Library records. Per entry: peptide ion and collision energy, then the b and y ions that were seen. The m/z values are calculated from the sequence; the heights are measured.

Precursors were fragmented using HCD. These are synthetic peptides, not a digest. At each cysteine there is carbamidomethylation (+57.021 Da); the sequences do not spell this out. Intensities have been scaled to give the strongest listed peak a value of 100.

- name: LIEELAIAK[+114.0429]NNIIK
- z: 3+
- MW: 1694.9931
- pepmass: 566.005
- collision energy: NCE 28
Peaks
147.113  33 "y1"
187.144  3 "y3(2+)"
227.175  51 "b2"
260.197  34 "y2"
356.218  7 "b3"
373.281  6 "y3"
422.256  8 "y6(2+)"
457.775  17 "y7(2+)"
485.261  12 "b4"
487.324  8 "y4"
514.317  17 "y8(2+)"
549.835  13 "y9(2+)"
598.345  7 "b5"
601.367  33 "y5"
606.377  19 "y10(2+)"
662.367  5 "b11(2+)"
669.382  27 "b6"
670.898  17 "y11(2+)"
735.420  100 "y12(2+)"
782.466  6 "b7"
791.962  33 "y13(2+)"
843.505  38 "y6"
853.503  4 "b8"
914.542  84 "y7"
1027.626  36 "y8"
1098.663  22 "y9"
1211.747  5 "y10"
1323.727  8 "b11"

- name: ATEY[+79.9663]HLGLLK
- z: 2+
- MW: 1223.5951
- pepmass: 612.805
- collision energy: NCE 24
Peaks
147.113  48 "y1"
173.092  24 "b2"
260.197  35 "y2"
302.135  2 "b3"
373.281  9 "y3"
430.302  37 "y4"
462.241  21 "y7(2+)"
483.210  5 "b8(2+)"
526.762  91 "y8(2+)"
539.752  4 "b9(2+)"
543.386  22 "y5"
545.164  10 "b4"
577.286  100 "y9(2+)"
680.445  25 "y6"
682.223  18 "b5"
795.307  28 "b6"
852.329  13 "b7"
923.475  37 "y7"
965.413  41 "b8"
1052.518  46 "y8"
1078.497  55 "b9"
1153.565  2 "y9"

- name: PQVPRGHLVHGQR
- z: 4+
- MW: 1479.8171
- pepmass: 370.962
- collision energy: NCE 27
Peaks
175.119  22 "y1"
226.119  28 "b2"
249.133  95 "y4(2+)"
298.667  7 "y5(2+)"
303.178  3 "y2"
355.209  8 "y6(2+)"
360.199  100 "y3"
374.549  7 "b10(3+)"
386.220  32 "y10(3+)"
386.714  59 "b7(2+)"
419.243  55 "y11(3+)"
436.242  2 "b12(3+)"
443.256  44 "b8(2+)"
461.929  36 "y12(3+)"
492.791  15 "b9(2+)"
497.258  100 "y4"
561.320  8 "b10(2+)"
578.826  66 "y10(2+)"
596.326  26 "y5"
628.360  3 "y11(2+)"
772.421  24 "b7"

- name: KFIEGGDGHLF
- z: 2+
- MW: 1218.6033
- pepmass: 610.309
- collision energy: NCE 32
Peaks
166.086  24 "y1"
276.171  16 "b2"
279.170  16 "y2"
389.255  15 "b3"
416.229  14 "y3"
471.227  100 "b9(2+)"
473.251  15 "y4"
518.297  8 "b4"
527.769  12 "b10(2+)"
575.319  2 "b5"
588.278  10 "y5"
632.340  2 "b6"
645.299  9 "y6"
702.321  39 "y7"
747.367  10 "b7"
804.389  43 "b8"
831.363  38 "y8"
941.448  45 "b9"
944.447  45 "y9"
1091.516  25 "y10"

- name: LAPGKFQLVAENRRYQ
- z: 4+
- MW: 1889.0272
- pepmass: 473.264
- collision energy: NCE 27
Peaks
185.128  20 "b2"
368.696  8 "y5(2+)"
468.736  4 "y7(2+)"
517.951  5 "y12(3+)"
518.270  10 "y8(2+)"
536.958  11 "y13(3+)"
569.309  100 "y14(3+)"
574.812  6 "y9(2+)"
592.988  8 "y15(3+)"
638.841  5 "y10(2+)"
712.376  13 "y11(2+)"
776.423  2 "y12(2+)"
804.934  9 "y13(2+)"

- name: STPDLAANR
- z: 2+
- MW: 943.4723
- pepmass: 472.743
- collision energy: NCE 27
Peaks
175.119  5 "y1"
189.087  10 "b2"
289.162  3 "y2"
360.199  8 "y3"
378.704  100 "y7(2+)"
429.227  2 "y8(2+)"
431.236  16 "y4"
544.320  23 "y5"
659.347  17 "y6"
756.400  40 "y7"

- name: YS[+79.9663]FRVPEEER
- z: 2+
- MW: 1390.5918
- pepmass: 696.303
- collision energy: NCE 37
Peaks
175.119  69 "y1"
304.162  100 "y2"
330.153  6 "y5(2+)"
433.204  23 "y3"
457.738  6 "y7(2+)"
531.272  16 "y8(2+)"
562.247  4 "y4"
659.299  98 "y5"
758.368  48 "y6"

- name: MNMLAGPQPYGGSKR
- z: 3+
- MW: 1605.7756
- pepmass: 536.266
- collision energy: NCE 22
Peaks
175.119  1 "y1"
246.091  35 "b2"
377.131  22 "b3"
382.706  10 "y7(2+)"
490.215  8 "b4"
495.262  12 "y9(2+)"
504.289  3 "y5"
523.773  55 "y10(2+)"
559.291  100 "y11(2+)"
561.252  7 "b5"
615.833  55 "y12(2+)"
618.274  3 "b6"
681.353  64 "y13(2+)"
738.375  30 "y14(2+)"
764.405  18 "y7"
843.385  2 "b8"